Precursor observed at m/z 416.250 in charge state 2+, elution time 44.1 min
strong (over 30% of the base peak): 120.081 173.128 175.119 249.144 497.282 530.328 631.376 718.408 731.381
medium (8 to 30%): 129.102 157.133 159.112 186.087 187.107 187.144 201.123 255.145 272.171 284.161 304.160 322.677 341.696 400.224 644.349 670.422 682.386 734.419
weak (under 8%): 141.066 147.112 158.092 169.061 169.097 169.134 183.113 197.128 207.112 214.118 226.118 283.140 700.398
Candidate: ISTILER (confident)
Molecular formula: C36H66N10O12
Explained intensity: 37%
Order taken from the database: none
Annotated peaks: y6 = 718.408, y5 = 631.376, a2 = 173.128, y1 = 175.119, y4 = 530.328, b2 = 201.123, b3-H2O = 284.161, y2 = 304.160, y6-H2O = 700.398, y1-NH3 = 158.092, b2-H2O = 183.113

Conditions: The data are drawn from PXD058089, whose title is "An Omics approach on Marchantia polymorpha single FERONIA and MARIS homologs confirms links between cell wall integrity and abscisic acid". Sample source (organism): Marchantia polymorpha. Protease: trypsin. For these measurements the instrument was Q Exactive Plus and fragmentation was done by HCD.